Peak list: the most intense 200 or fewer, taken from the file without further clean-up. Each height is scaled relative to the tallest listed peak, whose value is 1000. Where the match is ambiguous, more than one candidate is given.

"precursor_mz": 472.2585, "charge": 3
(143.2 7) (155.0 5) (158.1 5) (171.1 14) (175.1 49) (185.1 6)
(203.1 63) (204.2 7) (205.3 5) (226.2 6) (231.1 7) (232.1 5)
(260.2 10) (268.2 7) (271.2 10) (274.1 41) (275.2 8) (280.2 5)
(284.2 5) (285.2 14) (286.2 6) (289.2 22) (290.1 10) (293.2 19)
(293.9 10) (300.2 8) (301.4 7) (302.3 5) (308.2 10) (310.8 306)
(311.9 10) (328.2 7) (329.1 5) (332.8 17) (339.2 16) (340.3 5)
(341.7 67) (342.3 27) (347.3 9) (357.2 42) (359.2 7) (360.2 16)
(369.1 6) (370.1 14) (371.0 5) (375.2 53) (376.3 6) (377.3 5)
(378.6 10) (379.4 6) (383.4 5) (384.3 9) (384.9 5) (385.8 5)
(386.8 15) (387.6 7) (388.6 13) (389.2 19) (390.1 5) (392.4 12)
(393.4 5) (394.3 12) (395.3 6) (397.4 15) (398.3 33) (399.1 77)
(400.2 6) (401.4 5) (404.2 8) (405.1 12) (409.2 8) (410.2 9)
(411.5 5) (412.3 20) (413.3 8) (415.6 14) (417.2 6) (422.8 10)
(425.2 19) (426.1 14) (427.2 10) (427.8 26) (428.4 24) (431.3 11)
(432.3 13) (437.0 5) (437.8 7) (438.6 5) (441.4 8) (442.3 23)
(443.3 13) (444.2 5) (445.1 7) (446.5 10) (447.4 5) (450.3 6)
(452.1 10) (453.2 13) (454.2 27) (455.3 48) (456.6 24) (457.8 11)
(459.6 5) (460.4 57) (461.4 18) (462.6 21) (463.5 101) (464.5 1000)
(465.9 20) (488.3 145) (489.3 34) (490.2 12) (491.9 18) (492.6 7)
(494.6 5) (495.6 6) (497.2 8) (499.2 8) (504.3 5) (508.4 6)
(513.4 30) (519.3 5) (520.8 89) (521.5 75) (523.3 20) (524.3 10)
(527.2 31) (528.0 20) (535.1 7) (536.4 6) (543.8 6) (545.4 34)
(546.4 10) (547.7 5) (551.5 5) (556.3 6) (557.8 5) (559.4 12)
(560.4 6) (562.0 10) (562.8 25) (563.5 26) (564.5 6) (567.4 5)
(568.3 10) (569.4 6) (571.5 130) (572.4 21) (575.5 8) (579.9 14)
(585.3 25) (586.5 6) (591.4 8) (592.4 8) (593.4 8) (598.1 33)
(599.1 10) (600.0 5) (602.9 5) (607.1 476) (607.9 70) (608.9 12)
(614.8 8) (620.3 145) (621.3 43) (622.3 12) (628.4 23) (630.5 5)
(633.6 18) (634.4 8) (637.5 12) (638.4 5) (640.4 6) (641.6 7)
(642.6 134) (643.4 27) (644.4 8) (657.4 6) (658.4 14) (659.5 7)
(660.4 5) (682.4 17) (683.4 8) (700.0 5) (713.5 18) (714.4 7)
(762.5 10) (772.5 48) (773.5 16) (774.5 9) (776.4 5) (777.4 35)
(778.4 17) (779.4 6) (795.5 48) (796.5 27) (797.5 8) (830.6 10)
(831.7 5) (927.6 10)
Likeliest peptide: MAATLPPLPGGPHR, probability 0.99
Modified residues: none | Elemental formula: C63H103N19O16S | Monoisotopic mass: 1413.7551 Da | Mass error: -1.0 ppm | Matched intensity: 56% | Bond coverage: 8 of 13 | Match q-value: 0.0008 | Source protein: 6-phosphofructo-2-kinase domain-containing protein (CHLRE_16g652150v5, A0A2K3CSW6) | Residues whose order the peaks leave open: P9-R14
Peak assignments: y6 (620.3), y6²⁺ (310.8), y9²⁺ +PPL (464.5), y10²⁺ +L (520.8), y11²⁺ +T (571.5), y12²⁺ +A (607.1), y13²⁺ +A (642.6), b2 +MA (203.1), b3 +A (274.1), b4 +T (375.2), b5 +L (488.3), b6 +P (585.3), b7²⁺ +P (341.7), b8 +L (795.5), b8²⁺ (398.3), b4-H2O (357.2), b8-H2O (777.4), b4 13C (376.3), b5 13C (489.3), b6 13C (586.5), y6 13C (621.3), b8-H2O 13C (778.4), b8 13C (796.5)

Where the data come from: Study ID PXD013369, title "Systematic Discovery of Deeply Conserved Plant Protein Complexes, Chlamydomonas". This sample is of Chlamydomonas reinhardtii origin. Native lysis (liquid N2 grinding, freeze-thaw, NP40 buffer, sonication) or CelLytic PN nuclear extraction; SEC (BioSep-SEC-s4000) or mixed-bed ion exchange (PolyWAX-PolyWAX-PolyCAT); trypsin digestion (SP3 or in solution); C18 desalting; 75 min topspeed CID LC-MS/MS on Orbitrap Fusion or Fusion Lumos. Conditions of this sample: run type: fraction series; strain: UTEX 2337 (cell wall-less); material: whole cells; extract: nuclear extract (CelLytic PN kit); method: size exclusion fractionation (BioSep-SEC-s4000), Orbitrap Fusion; fraction: 27. Digestion protease: trypsin. Expect fragment mass errors of up to 0.5 m/z.